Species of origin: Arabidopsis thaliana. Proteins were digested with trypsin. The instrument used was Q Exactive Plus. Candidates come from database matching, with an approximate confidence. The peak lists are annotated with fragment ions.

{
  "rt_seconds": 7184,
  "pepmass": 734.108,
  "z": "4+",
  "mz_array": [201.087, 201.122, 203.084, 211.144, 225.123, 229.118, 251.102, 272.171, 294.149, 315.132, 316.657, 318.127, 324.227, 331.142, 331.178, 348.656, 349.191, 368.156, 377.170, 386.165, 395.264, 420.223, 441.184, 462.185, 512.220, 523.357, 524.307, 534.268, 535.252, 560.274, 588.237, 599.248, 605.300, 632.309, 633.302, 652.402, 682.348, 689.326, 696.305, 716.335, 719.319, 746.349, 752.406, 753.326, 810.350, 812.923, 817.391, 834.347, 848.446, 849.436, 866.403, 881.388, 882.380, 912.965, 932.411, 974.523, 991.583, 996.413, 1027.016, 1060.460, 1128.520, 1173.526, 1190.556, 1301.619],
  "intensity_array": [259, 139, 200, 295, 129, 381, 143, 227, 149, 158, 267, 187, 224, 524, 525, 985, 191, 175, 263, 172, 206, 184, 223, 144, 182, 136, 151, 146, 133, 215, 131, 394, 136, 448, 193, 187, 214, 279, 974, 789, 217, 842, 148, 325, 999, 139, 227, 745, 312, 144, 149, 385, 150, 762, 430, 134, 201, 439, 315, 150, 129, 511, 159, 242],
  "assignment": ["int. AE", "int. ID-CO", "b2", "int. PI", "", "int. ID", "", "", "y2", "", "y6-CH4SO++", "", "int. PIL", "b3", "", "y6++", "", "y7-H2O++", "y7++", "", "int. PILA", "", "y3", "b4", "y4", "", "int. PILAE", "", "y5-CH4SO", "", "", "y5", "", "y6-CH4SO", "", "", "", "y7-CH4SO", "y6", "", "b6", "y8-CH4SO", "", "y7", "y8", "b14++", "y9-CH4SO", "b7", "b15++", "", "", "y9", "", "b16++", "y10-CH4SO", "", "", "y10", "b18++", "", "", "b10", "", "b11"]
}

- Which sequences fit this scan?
  1. MAQMKEDPELKPILAEIDAGGPSAM(+15.99)M(+15.99)K [near certain]